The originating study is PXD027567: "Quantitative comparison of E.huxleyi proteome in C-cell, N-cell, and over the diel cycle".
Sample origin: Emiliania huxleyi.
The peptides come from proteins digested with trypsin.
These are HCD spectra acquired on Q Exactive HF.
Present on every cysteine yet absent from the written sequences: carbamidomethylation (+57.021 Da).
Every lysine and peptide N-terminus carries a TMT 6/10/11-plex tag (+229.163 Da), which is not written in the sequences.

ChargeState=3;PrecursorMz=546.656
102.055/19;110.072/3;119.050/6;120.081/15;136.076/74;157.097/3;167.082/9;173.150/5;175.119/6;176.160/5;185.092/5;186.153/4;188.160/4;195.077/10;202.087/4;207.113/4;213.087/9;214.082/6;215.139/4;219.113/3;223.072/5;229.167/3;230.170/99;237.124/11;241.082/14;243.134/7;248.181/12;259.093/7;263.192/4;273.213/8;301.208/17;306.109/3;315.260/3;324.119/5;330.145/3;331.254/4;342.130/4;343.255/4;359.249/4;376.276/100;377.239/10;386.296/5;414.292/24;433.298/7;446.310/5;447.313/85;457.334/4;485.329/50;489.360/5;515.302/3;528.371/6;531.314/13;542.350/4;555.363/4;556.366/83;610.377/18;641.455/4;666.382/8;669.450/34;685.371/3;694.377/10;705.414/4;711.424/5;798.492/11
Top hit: ALAALEETYAK
Posterior probability: 0.99
Modifications: only the fixed ones | Elemental formula: C69[13C]8H126N14[15N]2O22 | Intensity explained: 74% | Bond coverage: 10 of 10 | Residues whose order the peaks leave open: none
Fragment ions: 102.055 imm(E), 136.076 imm(Y), 215.139 int. LE-CO, 230.170 whole tag, 241.082 int. EE-H2O, 243.134 int. LE, 259.093 int. EE, 273.213 a1, 301.208 b1, 359.249 y1-NH3, 376.276 y1, 386.296 a2, 414.292 b2, 447.313 y2, 457.334 a3, 485.329 b3, 528.371 a4, 556.366 b4, 610.377 y3, 641.455 a5, 669.450 b5, 711.424 y4, 798.492 b6